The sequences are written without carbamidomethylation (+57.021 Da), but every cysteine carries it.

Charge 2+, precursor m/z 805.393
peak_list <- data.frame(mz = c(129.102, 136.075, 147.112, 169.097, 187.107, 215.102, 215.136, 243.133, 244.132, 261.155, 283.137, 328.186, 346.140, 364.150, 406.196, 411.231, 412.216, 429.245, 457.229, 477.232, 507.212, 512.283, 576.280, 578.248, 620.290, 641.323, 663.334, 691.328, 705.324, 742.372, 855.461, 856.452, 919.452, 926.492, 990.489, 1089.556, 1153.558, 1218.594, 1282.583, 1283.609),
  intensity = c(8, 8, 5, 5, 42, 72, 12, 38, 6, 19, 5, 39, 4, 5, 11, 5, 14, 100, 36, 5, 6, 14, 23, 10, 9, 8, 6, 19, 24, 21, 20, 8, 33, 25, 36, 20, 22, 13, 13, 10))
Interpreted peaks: y4 (429.25), b2 (215.10), a2 (187.11), b3 (328.19), IE internal (243.13), b4 (457.23), y9 (990.49), y8 (919.45), y9-CH4SO (926.49), y6 (705.32), y5 (576.28), y10 (1153.56), y7-CH4SO (742.37), y10-CH4SO (1089.56), b6 (691.33), y2 (261.16), y4-NH3 (412.22), y5-CH4SO (512.28), y11-CH4SO (1218.59), LT internal (215.14), IEY internal (406.20), b5 (620.29), immonium Y (136.08), y6-CH4SO (641.32), y1-H2O (129.10), y2-NH3 (244.13), a6 (663.33), PA internal (169.10), IEYA internal (477.23), PAN internal (283.14), EYA internal (364.15), y1 (147.11), EYA-H2O internal (346.14)
Likeliest peptide: DVIEYALTEM(+15.99)PANK
Confidence: high, 99%
Not ruled out: none close
Mods: oxidation on M10 | Bonds covered: 10 of 13 | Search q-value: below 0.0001 | Protein: Spore peptidoglycan hydrolase (BATR1942_18690, A0ABN3ZFU9) | Protein positions: 297-310 | Neutral mass: 1608.771 Da | Stretches of unproven order: D1-V2, L7-T8, P11-A12

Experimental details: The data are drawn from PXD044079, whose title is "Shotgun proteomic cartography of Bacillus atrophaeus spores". Source organism: Bacillus atrophaeus ATCC 9372. Digestion protease: trypsin. Spectra from Q Exactive HF.